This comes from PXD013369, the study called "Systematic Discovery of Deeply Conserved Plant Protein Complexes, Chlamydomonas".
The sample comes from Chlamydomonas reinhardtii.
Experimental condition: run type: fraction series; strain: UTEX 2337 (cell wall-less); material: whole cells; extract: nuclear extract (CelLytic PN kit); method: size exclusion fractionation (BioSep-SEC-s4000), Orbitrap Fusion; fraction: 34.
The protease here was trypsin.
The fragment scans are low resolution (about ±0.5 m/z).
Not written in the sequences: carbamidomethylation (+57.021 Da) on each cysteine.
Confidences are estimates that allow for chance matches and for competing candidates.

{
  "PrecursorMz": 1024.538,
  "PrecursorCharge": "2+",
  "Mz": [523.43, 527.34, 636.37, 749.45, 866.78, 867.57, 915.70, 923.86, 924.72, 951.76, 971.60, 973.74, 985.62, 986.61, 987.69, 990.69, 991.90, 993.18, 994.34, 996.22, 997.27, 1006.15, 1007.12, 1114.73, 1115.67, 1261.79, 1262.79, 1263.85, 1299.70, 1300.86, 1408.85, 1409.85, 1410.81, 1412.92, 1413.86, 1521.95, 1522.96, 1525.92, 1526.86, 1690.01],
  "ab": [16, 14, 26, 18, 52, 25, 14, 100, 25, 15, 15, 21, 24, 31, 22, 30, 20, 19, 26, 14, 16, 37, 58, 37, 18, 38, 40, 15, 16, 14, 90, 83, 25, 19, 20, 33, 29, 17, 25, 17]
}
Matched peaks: y4+ 523.43 | y5+ 636.37 | y6+ 749.45 | y8+ 985.62 | y9+ 1114.73 | y10+ 1261.79 | y11+ 1408.85 | y12+ 1521.95 | y14++ 866.78 | y15++ 923.86 | b5+ 527.34 | b11+ 1299.70 | b12+ 1412.92 | b13+ 1525.92 | b16++ 951.76 | y9+ M+1 1115.67 | b11+ M+1 1300.86 | y11+ M+1 1409.85 | b12+ M+1 1413.86 | y12+ M+1 1522.96
What it could be:
1. SDNPIIFFEHVLLYNVK (secure, 99%)
Intensity explained: 58%
Bonds covered: 11 of 16
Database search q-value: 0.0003
Source protein: pyruvate dehydrogenase (acetyl-transferring) (CHLRE_03g194200v5, A0A2K3DYL5)
Position in protein: 203-219
Observed mass: 2047.061 Da
Order not fixed by the main ion series: S1-D2, P4-I5, H10-V11, Y14-V16